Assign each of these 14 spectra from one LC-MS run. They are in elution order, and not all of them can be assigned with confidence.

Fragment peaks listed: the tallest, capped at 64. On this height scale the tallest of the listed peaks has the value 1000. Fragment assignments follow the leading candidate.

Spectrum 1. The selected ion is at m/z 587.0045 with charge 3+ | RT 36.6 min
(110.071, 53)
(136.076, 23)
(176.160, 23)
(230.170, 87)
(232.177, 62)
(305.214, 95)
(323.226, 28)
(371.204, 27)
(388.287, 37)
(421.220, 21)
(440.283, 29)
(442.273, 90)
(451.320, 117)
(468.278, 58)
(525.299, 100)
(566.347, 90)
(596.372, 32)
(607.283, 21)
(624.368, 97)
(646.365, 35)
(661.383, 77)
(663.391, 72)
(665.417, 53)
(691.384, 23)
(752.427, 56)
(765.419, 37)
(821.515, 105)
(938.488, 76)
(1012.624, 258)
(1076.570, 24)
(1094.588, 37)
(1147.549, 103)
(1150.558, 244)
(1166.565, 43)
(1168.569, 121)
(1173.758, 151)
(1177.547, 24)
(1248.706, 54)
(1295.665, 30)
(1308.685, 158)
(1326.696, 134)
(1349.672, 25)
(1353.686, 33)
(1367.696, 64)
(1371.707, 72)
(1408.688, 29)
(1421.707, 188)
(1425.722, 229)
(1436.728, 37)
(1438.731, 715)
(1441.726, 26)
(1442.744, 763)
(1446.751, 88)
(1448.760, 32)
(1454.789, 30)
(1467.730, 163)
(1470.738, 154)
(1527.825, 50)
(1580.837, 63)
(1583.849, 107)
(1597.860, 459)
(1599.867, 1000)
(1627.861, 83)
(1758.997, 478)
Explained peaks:
- y1+, 451.320
- y2+, 566.347
- y3+, 665.417
- y4+, 821.515
- y9++, 646.365
- b1+, 468.278
- b2+, 525.299
- b3+, 624.368
- b4+, 752.427
- b6+, 938.488
- b7+, 1094.588
- b9+, 1308.685
- a1+, 440.283
- a3+, 596.372
- p+, 1758.997
- immonium Y, 136.076
- whole tag, 305.214
Rank 1: (+304.21)-YGVQADRVDK(+304.21)
ID confidence: high
Mods: a TMTpro tag on the N-terminus and a TMTpro tag on K10
Mass error: -0.3 ppm
Explained intensity: 21%

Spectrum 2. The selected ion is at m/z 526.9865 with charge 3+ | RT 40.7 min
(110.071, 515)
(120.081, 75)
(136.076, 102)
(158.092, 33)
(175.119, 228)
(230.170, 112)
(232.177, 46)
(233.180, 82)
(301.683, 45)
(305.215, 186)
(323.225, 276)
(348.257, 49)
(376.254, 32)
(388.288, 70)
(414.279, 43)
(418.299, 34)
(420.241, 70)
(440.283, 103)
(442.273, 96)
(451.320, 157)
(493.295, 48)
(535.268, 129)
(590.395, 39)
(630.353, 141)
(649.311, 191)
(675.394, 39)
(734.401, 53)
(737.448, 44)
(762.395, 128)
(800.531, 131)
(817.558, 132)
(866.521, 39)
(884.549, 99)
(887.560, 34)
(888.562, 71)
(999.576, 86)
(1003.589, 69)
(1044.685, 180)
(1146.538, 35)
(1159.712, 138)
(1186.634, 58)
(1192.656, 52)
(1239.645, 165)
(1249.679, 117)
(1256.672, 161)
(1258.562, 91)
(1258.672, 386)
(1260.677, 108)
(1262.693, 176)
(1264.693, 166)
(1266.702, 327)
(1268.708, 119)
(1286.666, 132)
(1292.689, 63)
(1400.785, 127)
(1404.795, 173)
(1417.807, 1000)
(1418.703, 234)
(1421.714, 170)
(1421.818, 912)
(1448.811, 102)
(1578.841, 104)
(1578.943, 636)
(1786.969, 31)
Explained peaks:
- y1+, 175.119
- y4+, 817.558
- y6+, 1044.685
- y7+, 1159.712
- b1+, 420.241
- b2+, 535.268
- b3+, 649.311
- b4+, 762.395
- y1-NH3+, 158.092
- y2-NH3+, 590.395
- y4-NH3+, 800.531
- a4+, 734.401
- p+, 1578.943
- whole tag, 305.215
Rank 1: (+304.21)-DDNLPIK(+304.21)R
ID confidence: high
Mods: a TMTpro tag on the N-terminus and a TMTpro tag on K7
Mass error: -0.6 ppm
Explained intensity: 23%
From protein: CD2-associated protein (Cd2ap, F1LRS8)
Protein positions: 65-72

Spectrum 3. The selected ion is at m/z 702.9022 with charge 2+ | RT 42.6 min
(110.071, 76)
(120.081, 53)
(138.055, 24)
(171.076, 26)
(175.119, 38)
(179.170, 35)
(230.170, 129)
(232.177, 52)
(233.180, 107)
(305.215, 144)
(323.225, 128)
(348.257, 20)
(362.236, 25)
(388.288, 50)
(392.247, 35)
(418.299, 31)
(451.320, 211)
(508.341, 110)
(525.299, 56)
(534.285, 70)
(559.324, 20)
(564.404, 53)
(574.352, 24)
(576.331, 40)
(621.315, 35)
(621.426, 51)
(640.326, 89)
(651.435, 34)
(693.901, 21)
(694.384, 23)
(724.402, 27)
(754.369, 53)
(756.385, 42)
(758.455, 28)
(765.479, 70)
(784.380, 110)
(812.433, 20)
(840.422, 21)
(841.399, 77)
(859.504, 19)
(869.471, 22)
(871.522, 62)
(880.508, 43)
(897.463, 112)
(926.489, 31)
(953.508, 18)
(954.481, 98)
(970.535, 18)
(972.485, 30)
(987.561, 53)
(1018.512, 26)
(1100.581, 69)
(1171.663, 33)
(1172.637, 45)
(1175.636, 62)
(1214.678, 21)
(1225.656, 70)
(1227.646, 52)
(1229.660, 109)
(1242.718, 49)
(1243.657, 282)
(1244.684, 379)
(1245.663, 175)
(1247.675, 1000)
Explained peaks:
- y1+, 451.320
- y2+, 508.341
- y3+, 621.426
- y5+, 871.522
- b1+, 362.236
- b3+, 534.285
- b4+, 621.315
- b5+, 784.380
- b6+, 897.463
- b7+, 954.481
- a5+, 756.385
- a6+, 869.471
- a7+, 926.489
- p-H2O++, 693.901
- p-NH3++, 694.384
- whole tag, 305.215
Rank 1: (+304.21)-GGDSYIGK(+304.21)
ID confidence: very high
Mods: a TMTpro tag on the N-terminus and a TMTpro tag on K8
Mass error: -0.5 ppm
Explained intensity: 23%
From protein: Tubby protein homolog (Tub, O88808)
Protein positions: 323-330

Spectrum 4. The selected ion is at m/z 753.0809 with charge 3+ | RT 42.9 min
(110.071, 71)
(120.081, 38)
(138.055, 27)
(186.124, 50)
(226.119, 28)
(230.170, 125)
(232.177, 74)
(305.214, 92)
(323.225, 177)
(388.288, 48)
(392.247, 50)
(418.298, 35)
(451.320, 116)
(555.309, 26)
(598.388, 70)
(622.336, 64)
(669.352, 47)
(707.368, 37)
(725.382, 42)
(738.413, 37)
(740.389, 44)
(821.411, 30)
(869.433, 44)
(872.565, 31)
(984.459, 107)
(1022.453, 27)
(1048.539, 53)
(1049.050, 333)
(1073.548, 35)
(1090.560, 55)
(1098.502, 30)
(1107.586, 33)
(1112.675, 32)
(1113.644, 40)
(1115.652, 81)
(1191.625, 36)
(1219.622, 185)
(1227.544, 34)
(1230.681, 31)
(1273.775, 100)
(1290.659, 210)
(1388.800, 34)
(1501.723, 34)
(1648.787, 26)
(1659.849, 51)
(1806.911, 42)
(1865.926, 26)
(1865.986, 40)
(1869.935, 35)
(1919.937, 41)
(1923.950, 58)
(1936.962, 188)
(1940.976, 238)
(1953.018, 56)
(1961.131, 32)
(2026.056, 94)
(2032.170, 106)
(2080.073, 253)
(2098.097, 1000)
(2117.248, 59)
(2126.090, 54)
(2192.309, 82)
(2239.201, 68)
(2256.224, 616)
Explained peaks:
- y1+, 451.320
- y2+, 598.388
- y5+, 1273.775
- y6+, 1388.800
- y10+, 1865.986
- b1+, 392.247
- b2+, 555.309
- b3+, 669.352
- b4+, 740.389
- b5+, 869.433
- b6+, 984.459
- b7+, 1098.502
- b8+, 1227.544
- b9+, 1659.849
- b10+, 1806.911
- immonium F, 120.081
- whole tag, 305.214
Rank 1: (+304.21)-SYNAEDNEK(+304.21)FK(+304.21)
ID confidence: high
Mods: a TMTpro tag on the N-terminus, a TMTpro tag on K9 and a TMTpro tag on K11
Mass error: +0.0 ppm
Explained intensity: 16%

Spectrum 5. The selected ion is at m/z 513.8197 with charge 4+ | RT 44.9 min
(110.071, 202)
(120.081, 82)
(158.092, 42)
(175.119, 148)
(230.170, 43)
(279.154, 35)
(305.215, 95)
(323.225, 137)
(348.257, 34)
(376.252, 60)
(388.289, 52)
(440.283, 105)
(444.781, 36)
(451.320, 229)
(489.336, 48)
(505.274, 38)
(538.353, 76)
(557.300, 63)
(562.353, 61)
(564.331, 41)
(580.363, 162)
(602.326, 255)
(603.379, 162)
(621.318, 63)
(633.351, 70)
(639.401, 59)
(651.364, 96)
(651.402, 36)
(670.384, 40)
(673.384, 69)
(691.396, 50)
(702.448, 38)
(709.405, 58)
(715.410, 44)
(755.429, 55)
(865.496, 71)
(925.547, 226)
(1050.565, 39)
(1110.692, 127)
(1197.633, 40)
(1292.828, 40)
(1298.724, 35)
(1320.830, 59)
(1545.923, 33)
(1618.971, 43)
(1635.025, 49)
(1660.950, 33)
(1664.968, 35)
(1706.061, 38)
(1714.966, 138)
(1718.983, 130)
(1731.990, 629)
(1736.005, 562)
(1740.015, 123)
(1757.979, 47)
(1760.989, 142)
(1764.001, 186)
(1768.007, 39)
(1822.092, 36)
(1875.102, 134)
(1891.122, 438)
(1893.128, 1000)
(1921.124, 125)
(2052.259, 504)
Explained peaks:
- y1+, 175.119
- y5+, 505.274
- y6+, 602.326
- y7+, 715.410
- y9+, 925.547
- b9+, 1635.025
- b10+, 1706.061
- y1-NH3+, 158.092
- y12-NH3+, 1298.724
- b4-NH3+, 1110.692
- b6-NH3+, 1320.830
- p+, 2052.259
- immonium F, 120.081
- whole tag, 305.215
Rank 1: (+304.21)-K(+304.21)FSRPLLPSAATR
ID confidence: high
Mods: a TMTpro tag on the N-terminus and a TMTpro tag on K1
Mass error: -0.2 ppm
Explained intensity: 22%

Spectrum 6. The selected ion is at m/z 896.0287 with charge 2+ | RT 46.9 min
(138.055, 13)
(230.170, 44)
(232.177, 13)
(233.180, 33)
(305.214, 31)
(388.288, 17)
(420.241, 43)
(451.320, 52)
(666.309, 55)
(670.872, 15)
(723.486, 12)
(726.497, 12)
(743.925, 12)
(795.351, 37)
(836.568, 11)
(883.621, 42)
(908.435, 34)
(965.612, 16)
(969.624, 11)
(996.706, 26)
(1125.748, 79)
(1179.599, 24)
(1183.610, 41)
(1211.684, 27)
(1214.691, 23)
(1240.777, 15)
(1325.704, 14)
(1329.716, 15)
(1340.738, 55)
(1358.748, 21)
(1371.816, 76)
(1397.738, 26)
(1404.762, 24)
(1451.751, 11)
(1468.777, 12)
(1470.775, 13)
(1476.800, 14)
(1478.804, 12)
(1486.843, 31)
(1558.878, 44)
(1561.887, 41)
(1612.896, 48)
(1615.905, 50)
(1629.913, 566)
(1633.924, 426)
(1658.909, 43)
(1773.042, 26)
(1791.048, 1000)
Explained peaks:
- y1+, 451.320
- y2+, 883.621
- y3+, 996.706
- y4+, 1125.748
- y5+, 1240.777
- y6+, 1371.816
- b1+, 420.241
- b3+, 666.309
- b4+, 795.351
- b5+, 908.435
- b6+, 1340.738
- b6++, 670.872
- p+, 1791.048
- whole tag, 305.214
Rank 1: (+304.21)-DMDELK(+304.21)K(+304.21)
ID confidence: very high
Mods: a TMTpro tag on the N-terminus, a TMTpro tag on K6 and a TMTpro tag on K7
Mass error: -0.1 ppm
Explained intensity: 47%
From protein: Sodium/potassium-transporting ATPase subunit alpha-1 (Atp1a1, P06685)
Protein positions: 31-37

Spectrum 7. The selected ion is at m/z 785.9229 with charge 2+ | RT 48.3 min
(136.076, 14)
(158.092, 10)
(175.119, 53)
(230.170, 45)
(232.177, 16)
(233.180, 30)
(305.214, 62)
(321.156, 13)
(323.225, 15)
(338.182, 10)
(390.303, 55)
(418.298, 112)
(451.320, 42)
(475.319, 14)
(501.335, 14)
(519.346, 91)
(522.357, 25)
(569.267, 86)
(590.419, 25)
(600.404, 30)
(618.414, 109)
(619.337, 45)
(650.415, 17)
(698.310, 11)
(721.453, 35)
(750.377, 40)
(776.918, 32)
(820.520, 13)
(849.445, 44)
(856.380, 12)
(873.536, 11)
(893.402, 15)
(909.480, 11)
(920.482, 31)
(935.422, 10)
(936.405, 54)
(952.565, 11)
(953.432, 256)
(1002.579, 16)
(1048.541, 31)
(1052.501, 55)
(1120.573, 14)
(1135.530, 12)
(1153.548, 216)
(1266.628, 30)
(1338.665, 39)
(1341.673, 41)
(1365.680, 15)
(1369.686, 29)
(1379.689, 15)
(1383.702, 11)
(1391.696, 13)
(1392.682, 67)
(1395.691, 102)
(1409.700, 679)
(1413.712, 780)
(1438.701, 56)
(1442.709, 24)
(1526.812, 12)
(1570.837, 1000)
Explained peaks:
- y1+, 175.119
- y2+, 338.182
- y5+, 569.267
- y6+, 698.310
- y8+, 856.380
- y9+, 953.432
- y10+, 1052.501
- y11+, 1153.548
- b1+, 418.298
- b2+, 519.346
- b3+, 618.414
- b6+, 873.536
- b7+, 1002.579
- y1-NH3+, 158.092
- y2-NH3+, 321.156
- y9-H2O+, 935.422
- y9-NH3+, 936.405
- y11-H2O+, 1135.530
- b2-H2O+, 501.335
- b3-H2O+, 600.404
- a1+, 390.303
- a3+, 590.419
- p-H2O++, 776.918
- p+, 1570.837
- immonium Y, 136.076
- whole tag, 305.214
Rank 1: (+304.21)-ITVPASEGSSYR
ID confidence: very high
Mods: a TMTpro tag on the N-terminus
Mass error: -0.7 ppm
Explained intensity: 50%
From protein: Heparan sulfate proteoglycan 2 (Hspg2, F1LTJ5)
Protein positions: 3020-3031
Probable second peptide in the scan: (+304.21)-GAADMVAQAK(+304.21) (2+), giving y1+ 451.320, y2+ 522.357, b4+ 619.337, y3+ 650.415, y4+ 721.453, b5+ 750.377, y5+ 820.520, b6+ 849.445, b7+ 920.482, b8+ 1048.541

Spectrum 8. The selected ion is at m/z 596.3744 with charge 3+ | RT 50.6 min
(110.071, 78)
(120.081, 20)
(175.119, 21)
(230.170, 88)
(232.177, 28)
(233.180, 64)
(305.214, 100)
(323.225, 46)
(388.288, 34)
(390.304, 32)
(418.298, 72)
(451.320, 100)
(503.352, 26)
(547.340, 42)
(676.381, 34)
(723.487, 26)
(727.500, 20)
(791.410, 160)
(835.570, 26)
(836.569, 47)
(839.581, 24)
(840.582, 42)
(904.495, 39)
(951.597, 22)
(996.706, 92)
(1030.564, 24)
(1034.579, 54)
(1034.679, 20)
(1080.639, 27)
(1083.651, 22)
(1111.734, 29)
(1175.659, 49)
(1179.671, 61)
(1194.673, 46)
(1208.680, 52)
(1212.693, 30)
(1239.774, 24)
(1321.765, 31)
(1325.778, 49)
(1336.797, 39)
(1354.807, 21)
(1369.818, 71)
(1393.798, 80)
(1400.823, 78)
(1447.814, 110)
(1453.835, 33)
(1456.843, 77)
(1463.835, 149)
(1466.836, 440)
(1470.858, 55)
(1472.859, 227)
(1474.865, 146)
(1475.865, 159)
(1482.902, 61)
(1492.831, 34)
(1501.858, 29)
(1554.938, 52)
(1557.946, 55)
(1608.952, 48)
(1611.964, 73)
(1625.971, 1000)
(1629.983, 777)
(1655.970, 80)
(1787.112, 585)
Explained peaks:
- y1+, 451.320
- y3+, 996.706
- y4+, 1111.734
- y6+, 1369.818
- b1+, 418.298
- b2+, 547.340
- b3+, 676.381
- b4+, 791.410
- b5+, 904.495
- b6+, 1336.797
- a1+, 390.304
- p+, 1787.112
- whole tag, 305.214
Rank 1: (+304.21)-LEEDLK(+304.21)K(+304.21)
ID confidence: low
Alternatives: (+304.21)-IEEDLK(+304.21)K(+304.21), low
I/L variants: identical fragment masses.

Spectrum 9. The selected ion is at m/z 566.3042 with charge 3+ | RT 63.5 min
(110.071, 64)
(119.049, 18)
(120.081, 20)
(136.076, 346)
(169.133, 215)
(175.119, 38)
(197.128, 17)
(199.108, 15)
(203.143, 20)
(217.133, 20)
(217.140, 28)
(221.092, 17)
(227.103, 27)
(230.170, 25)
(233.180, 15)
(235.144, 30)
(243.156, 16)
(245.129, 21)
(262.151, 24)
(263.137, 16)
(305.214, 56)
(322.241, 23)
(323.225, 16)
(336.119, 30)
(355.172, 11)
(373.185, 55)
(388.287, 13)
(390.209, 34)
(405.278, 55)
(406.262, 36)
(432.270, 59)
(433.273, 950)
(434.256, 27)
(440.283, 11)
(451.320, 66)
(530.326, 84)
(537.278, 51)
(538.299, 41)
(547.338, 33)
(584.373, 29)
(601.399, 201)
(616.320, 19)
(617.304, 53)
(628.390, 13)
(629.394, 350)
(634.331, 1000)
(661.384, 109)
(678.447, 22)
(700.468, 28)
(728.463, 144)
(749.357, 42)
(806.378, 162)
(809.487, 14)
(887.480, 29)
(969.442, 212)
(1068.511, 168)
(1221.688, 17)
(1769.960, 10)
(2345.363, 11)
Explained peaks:
- y1+, 175.119
- y2+, 262.151
- y3+, 390.209
- y4+, 537.278
- y5+, 634.331
- y6+, 749.357
- y7+, 806.378
- y8+, 969.442
- y9+, 1068.511
- b1+, 433.273
- b2+, 530.326
- b3+, 629.394
- b4+, 728.463
- y3-NH3+, 373.185
- y5-H2O+, 616.320
- y5-NH3+, 617.304
- a1+, 405.278
- a3+, 601.399
- a4+, 700.468
- internal PV-CO, 169.133
- internal PV, 197.128
- internal PF-CO, 217.133
- internal YG, 221.092
- internal VY-CO, 235.144
- internal PF, 245.129
- internal VY, 263.137
- internal YGD, 336.119
- immonium F, 120.081
- immonium Y, 136.076
- whole tag, 305.214
Rank 1: (+304.21)-QPVVYGDPFQSR
ID confidence: very high
Mods: a TMTpro tag on the N-terminus
Mass error: +0.2 ppm
Explained intensity: 84%
From protein: Protein bassoon (Bsn, O88778)
Protein positions: 1740-1751

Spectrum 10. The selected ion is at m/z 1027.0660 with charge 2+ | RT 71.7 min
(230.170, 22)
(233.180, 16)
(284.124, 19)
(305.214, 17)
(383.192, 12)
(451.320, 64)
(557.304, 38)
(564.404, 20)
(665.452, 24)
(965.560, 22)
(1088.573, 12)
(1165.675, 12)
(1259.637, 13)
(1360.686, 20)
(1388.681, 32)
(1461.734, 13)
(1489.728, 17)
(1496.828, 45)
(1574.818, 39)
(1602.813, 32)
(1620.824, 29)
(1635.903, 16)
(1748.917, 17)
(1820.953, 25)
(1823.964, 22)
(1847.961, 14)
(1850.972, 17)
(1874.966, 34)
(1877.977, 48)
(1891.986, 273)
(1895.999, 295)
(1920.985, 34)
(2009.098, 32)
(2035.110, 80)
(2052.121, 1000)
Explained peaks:
- y1+, 451.320
- y2+, 564.404
- y3+, 665.452
- y6+, 965.560
- y8+, 1165.675
- y11+, 1496.828
- b5+, 557.304
- b10+, 1088.573
- b12+, 1259.637
- b13+, 1388.681
- b14+, 1489.728
- b15+, 1602.813
- y12-NH3+, 1635.903
- b3-H2O+, 284.124
- b4-H2O+, 383.192
- a13+, 1360.686
- a14+, 1461.734
- a15+, 1574.818
- whole tag, 305.214
Rank 1: (+42.01)-ASTVRPSFSLGNETLK(+304.21)
ID confidence: high
Mods: acetylation on the N-terminus and a TMTpro tag on K16
Mass error: -0.1 ppm
Explained intensity: 19%
From protein: Xaa-Pro dipeptidase (Pepd, Q5I0D7)
Protein positions: 2-17

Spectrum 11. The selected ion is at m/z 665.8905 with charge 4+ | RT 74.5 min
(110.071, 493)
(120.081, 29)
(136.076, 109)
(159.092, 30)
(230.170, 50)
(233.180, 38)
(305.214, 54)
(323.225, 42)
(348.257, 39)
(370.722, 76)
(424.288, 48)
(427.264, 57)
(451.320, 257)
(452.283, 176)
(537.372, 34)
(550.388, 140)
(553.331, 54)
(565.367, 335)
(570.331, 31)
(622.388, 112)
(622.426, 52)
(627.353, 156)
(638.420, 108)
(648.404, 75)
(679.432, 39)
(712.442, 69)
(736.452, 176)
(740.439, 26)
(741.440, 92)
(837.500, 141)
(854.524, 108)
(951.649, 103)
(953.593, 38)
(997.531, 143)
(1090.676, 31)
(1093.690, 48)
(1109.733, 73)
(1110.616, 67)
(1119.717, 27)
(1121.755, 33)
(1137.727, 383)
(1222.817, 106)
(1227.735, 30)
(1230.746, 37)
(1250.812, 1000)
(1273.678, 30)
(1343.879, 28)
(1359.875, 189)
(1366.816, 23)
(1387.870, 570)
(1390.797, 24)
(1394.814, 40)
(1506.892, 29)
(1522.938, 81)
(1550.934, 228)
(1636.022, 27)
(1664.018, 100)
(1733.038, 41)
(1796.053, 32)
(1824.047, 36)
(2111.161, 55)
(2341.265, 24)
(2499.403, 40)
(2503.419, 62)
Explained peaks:
- y1+, 451.320
- y2+, 550.388
- y3+, 679.432
- y4+, 736.452
- y5+, 837.500
- y6+, 997.531
- y7+, 1110.616
- y8+, 1273.678
- b3+, 951.649
- b4+, 1137.727
- b5+, 1250.812
- b6+, 1387.870
- b7+, 1550.934
- b8+, 1664.018
- b9+, 1824.047
- b12+, 2111.161
- b4-H2O+, 1119.717
- a4+, 1109.733
- a5+, 1222.817
- a6+, 1359.875
- a7+, 1522.938
- a8+, 1636.022
- a9+, 1796.053
- immonium H, 110.071
- immonium Y, 136.076
- immonium W, 159.092
- whole tag, 305.214
Rank 1: (+304.21)-K(+304.21)LTWLHYLC(+57.02)TGEVK(+304.21)
ID confidence: very high
Mods: a TMTpro tag on the N-terminus, a TMTpro tag on K1, carbamidomethylation on C9 and a TMTpro tag on K14
Mass error: -0.5 ppm
Explained intensity: 67%

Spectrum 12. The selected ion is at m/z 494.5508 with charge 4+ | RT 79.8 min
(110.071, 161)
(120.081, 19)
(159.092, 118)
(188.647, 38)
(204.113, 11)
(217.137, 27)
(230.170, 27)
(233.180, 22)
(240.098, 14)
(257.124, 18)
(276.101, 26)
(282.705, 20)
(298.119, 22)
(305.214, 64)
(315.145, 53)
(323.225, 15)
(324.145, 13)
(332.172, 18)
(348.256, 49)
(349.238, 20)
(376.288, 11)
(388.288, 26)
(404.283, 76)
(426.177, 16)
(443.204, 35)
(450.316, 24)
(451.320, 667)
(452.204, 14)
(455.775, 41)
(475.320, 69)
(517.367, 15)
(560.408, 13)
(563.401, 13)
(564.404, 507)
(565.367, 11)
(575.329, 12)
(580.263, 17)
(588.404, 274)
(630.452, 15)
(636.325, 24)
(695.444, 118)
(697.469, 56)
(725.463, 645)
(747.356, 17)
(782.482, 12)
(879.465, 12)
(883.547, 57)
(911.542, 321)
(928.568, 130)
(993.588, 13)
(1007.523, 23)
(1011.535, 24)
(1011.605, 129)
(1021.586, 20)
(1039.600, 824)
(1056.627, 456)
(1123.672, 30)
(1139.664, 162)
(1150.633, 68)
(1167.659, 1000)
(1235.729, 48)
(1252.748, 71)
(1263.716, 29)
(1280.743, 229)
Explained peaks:
- y1+, 451.320
- y2+, 564.404
- y2++, 282.705
- y3+, 695.444
- b1+, 404.283
- b2+, 475.320
- b3+, 588.404
- b4+, 725.463
- b5+, 911.542
- b6+, 1039.600
- b7+, 1167.659
- b8+, 1280.743
- b6-H2O+, 1021.586
- b7-NH3+, 1150.633
- b7-H2O++, 575.329
- b8-NH3+, 1263.716
- a1+, 376.288
- a3+, 560.408
- a4+, 697.469
- a5+, 883.547
- a6+, 1011.605
- a7+, 1139.664
- a8+, 1252.748
- internal QQ, 257.124
- internal WQ, 315.145
- internal HW, 324.145
- internal WQQ, 443.204
- internal HWQ, 452.204
- internal HWQQ, 580.263
- immonium H, 110.071
- immonium W, 159.092
- whole tag, 305.214
Rank 1: (+304.21)-VALHWQQLMLK(+304.21)
ID confidence: very high
Mods: a TMTpro tag on the N-terminus and a TMTpro tag on K11
Mass error: +0.3 ppm
Explained intensity: 82%
From protein: Kalirin (Kalrn, P97924)
Protein positions: 957-967

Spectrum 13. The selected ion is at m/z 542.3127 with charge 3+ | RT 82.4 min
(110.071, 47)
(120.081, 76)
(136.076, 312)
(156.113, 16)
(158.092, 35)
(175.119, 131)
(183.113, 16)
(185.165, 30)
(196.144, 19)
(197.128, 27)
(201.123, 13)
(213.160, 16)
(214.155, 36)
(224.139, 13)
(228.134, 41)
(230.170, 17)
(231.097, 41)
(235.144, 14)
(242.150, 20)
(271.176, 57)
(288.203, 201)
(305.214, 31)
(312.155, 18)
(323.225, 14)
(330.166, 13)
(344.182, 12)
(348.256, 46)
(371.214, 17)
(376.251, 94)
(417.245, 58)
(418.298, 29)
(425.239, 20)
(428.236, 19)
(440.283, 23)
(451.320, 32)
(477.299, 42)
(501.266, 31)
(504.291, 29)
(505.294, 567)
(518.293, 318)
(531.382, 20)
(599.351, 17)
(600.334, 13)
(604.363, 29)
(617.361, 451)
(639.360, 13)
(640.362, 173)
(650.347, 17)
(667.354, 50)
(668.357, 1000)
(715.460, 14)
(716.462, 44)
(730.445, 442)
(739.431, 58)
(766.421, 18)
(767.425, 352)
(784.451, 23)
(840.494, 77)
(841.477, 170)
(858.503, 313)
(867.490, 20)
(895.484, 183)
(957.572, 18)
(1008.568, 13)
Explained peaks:
- y1+, 175.119
- y2+, 288.203
- y3+, 417.245
- y4+, 518.293
- y5+, 617.361
- y6+, 730.445
- y7+, 858.503
- y8+, 957.572
- b1+, 376.251
- b2+, 505.294
- b3+, 668.357
- b4+, 767.425
- b5+, 895.484
- b6+, 1008.568
- y1-NH3+, 158.092
- y2-NH3+, 271.176
- y4-NH3+, 501.266
- y5-H2O+, 599.351
- y5-NH3+, 600.334
- y7-H2O+, 840.494
- y7-NH3+, 841.477
- b3-H2O+, 650.347
- a1+, 348.256
- a2+, 477.299
- a3+, 640.362
- a4+, 739.431
- a5+, 867.490
- internal VT-H2O, 183.113
- internal LV-CO, 185.165
- internal VT, 201.123
- internal LV, 213.160
- internal QL-CO, 214.155
- internal VQ, 228.134
- internal TE, 231.097
- internal QL, 242.150
- internal VTE-H2O, 312.155
- internal VTE, 330.166
- internal TEL, 344.182
- immonium Y, 136.076
- whole tag, 305.214
Rank 1: (+304.21)-AEYVQLVTELR
ID confidence: very high
Mods: a TMTpro tag on the N-terminus
Mass error: +0.4 ppm
Explained intensity: 90%
From protein: E3 ubiquitin-protein ligase HACE1 (Hace1, D3ZBM7)
Protein positions: 738-748

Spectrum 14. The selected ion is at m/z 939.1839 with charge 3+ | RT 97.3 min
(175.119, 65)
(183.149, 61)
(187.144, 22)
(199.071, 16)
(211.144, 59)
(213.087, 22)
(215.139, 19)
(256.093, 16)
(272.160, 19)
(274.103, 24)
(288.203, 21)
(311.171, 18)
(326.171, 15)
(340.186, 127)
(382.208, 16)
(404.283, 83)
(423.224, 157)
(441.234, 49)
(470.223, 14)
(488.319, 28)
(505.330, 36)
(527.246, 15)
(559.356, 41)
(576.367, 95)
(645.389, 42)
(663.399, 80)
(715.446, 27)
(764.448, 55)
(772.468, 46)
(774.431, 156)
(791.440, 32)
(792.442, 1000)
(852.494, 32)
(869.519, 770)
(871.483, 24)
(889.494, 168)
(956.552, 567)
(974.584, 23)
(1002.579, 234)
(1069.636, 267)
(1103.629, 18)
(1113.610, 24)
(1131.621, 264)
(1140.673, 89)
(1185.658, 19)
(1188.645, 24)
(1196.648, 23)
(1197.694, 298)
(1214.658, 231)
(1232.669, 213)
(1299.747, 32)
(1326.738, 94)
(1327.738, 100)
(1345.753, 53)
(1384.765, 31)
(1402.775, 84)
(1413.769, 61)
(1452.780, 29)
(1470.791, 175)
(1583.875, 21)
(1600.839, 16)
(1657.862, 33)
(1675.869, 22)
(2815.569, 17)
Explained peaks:
- y1+, 175.119
- y2+, 288.203
- y4+, 488.319
- y5+, 559.356
- y7+, 715.446
- y8+, 772.468
- y9+, 869.519
- y10+, 956.552
- y11+, 1069.636
- y12+, 1140.673
- y13+, 1197.694
- y14+, 1326.738
- y15+, 1413.769
- y16+, 1470.791
- y17+, 1583.875
- b1+, 404.283
- b2+, 505.330
- b3+, 576.367
- b4+, 663.399
- b5+, 792.442
- b6+, 889.494
- b7+, 1002.579
- b8+, 1131.621
- b9+, 1232.669
- b10+, 1345.753
- b11+, 1402.775
- b14+, 1675.869
- y9-NH3+, 852.494
- y16-H2O+, 1452.780
- b4-H2O+, 645.389
- b5-H2O+, 774.431
- b6-H2O+, 871.483
- b8-H2O+, 1113.610
- b9-H2O+, 1214.658
- b10-H2O+, 1327.738
- b11-H2O+, 1384.765
- b13-H2O+, 1600.839
- b14-H2O+, 1657.862
- a5+, 764.448
- a7+, 974.584
- a8+, 1103.629
- internal PL-CO, 183.149
- internal TL-CO, 187.144
- internal PL, 211.144
- internal TL, 215.139
- internal GSE-H2O, 256.093
- internal TLG, 272.160
- internal GSE, 274.103
- internal PGGV, 311.171
- internal EPL, 340.186
- internal PGGVA, 382.208
- internal PLET, 441.234
Rank 1: (+304.21)-VTASEPLETLGSEGALSPGGVASLLR
ID confidence: very high
Mods: a TMTpro tag on the N-terminus
Mass error: -0.0 ppm
Explained intensity: 94%

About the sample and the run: The analysed material came from Rattus norvegicus. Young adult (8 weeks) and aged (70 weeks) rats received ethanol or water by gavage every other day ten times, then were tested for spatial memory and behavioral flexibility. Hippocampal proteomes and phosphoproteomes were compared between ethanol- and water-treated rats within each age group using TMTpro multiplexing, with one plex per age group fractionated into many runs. Conditions of this sample: material: hippocampus; time: aged (70 weeks old at start); tmt mix: ethanol gavage and water gavage rats; fraction: 2. Digested with trypsin. Instrument of acquisition: Q Exactive HF.